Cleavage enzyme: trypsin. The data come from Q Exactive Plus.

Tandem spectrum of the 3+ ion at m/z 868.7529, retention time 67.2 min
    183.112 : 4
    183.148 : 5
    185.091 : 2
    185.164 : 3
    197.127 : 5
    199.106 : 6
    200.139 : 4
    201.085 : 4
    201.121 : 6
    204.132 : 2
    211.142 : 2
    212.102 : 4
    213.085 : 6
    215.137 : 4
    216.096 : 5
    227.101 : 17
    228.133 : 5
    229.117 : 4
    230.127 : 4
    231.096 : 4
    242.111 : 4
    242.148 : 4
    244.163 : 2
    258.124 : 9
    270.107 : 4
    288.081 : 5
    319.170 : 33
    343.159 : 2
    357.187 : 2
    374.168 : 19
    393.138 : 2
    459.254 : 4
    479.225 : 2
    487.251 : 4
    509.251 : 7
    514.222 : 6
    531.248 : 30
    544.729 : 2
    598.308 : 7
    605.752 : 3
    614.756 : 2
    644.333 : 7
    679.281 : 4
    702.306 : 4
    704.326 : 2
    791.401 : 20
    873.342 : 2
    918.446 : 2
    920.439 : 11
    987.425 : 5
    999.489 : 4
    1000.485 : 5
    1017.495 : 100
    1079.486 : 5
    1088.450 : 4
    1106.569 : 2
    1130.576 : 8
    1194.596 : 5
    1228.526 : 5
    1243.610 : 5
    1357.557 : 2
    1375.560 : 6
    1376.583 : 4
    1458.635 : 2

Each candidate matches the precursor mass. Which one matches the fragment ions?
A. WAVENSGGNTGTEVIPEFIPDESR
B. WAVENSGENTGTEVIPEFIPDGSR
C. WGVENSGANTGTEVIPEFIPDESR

Option B: WAVENSGENTGTEVIPEFIPDGSR.

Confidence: 0.90
Peaks accounted for:
ion	m/z
internal IP-CO	183.15
internal PD-CO	185.09
internal PE-CO	199.11
internal VE-CO	201.12
internal IP	211.14
internal PD	213.09
internal NT	216.10
internal PE	227.10
internal VE	229.12
a2	230.13
internal TE	231.10
b2	258.12
internal PDG	270.11
y3	319.17
internal VEN	343.16
b3	357.19
internal PEF	374.17
internal IPEF	487.25
y9++	509.25
y5-NH3	514.22
y5	531.25
y6	644.33
y7	791.40
y8	920.44
y9-H2O	999.49
y9-H2O M+1	1000.49
y9	1017.50
b10	1088.45
y10	1130.58
b12-H2O	1228.53
b13-H2O	1357.56
b13	1375.56